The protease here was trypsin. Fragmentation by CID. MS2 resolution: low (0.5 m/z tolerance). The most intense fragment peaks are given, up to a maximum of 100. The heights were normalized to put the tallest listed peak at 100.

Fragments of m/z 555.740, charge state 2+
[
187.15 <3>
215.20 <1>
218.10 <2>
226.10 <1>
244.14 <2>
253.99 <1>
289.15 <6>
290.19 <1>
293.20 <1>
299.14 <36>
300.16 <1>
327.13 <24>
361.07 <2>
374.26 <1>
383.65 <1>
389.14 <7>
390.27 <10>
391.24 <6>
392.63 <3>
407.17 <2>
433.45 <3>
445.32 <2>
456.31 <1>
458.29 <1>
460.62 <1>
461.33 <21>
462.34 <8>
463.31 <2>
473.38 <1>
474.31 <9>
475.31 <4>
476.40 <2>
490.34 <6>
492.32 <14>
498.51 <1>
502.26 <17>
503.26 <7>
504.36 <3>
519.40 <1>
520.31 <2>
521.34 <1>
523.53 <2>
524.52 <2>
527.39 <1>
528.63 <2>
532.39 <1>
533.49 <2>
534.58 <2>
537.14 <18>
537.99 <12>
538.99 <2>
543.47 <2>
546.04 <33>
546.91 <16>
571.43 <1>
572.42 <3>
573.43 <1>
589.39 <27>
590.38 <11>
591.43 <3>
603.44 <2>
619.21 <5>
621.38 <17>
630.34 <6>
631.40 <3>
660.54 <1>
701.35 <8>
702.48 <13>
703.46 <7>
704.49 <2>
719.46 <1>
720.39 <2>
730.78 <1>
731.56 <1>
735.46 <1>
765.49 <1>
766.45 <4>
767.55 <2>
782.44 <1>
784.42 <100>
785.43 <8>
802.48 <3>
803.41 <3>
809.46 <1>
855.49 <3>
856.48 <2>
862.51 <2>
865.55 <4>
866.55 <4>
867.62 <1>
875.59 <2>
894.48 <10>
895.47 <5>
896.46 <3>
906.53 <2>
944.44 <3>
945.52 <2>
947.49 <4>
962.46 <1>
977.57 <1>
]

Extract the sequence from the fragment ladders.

Precursor record: m/z 555.740 | charge 2+ | neutral mass 1109.465 Da.

We read the y series from the C-terminus, starting from water plus a proton (19.018):
y? 391.24: +372.22 = a mass that would fit W + W
y? 492.32: +101.08 = T
y? 621.38: +129.06 = E
y? 784.42: +163.04 = Y
y? 947.49: +163.07 = Y
From the last y ion to the intact peptide (MH+): 162.98 = Y

b series from the N-terminal end, starting value H+ (1.007):
b2 327.13: +326.12 = a mass that would fit Y + Y
b3 490.34: +163.21 = Y
b4 619.21: +128.87 = E
b5 720.39: +101.18 = T
From the last b ion up to MH+ less water: 372.07 = a mass that would fit W + W

Combined: YYYET<gap 372.22>. These steps give only the mass of each gap.

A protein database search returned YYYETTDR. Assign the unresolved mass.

Gap 372.22 -> TDR (372.176)
The peptide's calculated mass is 1109.467 Da.

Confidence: 99%
Peak annotations:
- y6, 784.42
- a2, 299.14
- b2, 327.13
- y5, 621.38
- y4, 492.32
- b5-H2O, 702.48
- y4-H2O or y7++, 474.31
- y6 13C, 785.43
- b5-H2O 13C, 703.46
- b3, 490.34
- y3, 391.24
- b4, 619.21
- y7, 947.49
- y6-H2O, 766.45
- y5-H2O, 603.44
- b5, 720.39
- y6-H2O 13C, 767.55